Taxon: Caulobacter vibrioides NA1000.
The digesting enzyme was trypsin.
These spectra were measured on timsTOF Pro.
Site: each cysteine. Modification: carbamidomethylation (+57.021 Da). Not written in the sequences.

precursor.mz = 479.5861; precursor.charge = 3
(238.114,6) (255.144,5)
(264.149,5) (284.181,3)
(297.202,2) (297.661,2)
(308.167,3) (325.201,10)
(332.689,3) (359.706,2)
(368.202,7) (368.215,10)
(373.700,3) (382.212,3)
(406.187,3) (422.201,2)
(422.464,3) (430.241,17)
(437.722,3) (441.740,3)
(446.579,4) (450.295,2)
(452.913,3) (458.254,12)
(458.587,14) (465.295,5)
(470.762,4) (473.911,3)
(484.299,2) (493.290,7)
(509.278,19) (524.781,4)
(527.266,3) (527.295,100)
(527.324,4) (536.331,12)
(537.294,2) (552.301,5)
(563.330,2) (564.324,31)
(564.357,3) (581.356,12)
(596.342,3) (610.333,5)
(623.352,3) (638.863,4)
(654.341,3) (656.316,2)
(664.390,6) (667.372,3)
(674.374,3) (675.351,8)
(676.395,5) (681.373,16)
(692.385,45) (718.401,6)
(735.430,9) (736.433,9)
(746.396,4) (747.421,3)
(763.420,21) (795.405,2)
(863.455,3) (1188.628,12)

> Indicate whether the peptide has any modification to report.
Yes. Modification list: oxidation on M9.

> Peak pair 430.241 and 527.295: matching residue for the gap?
The residue mass of proline (P) is 97.053, which matches the gap of 97.054.

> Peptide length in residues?
The peptide has 14 residues.

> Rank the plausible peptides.
PARPAAQAM(+15.99)PSAPR (high)

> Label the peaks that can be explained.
{"y2-NH3": 255.144, "y5^2+": 264.149, "a3": 297.202, "b3-NH3": 308.167, "b3": 325.201, "b8-NH3^2+": 373.700, "b8^2+": 382.212, "y4": 430.241, "p-CH4SO^3+": 458.254, "p-CH4SO^3+ isotope": 458.587, "a5": 465.295, "p-NH3^3+": 473.911, "b5": 493.290, "y5-H2O": 509.278, "y5": 527.295, "a6": 536.331, "b6": 564.324, "y6-CH4SO": 610.333, "y6-H2O": 656.316, "a7": 664.390, "b7-H2O": 674.374, "b7-NH3": 675.351, "y7-CH4SO": 681.373, "b7": 692.385, "a8": 735.430, "b8-NH3": 746.396, "b8": 763.420}

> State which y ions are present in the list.
y4 and y5.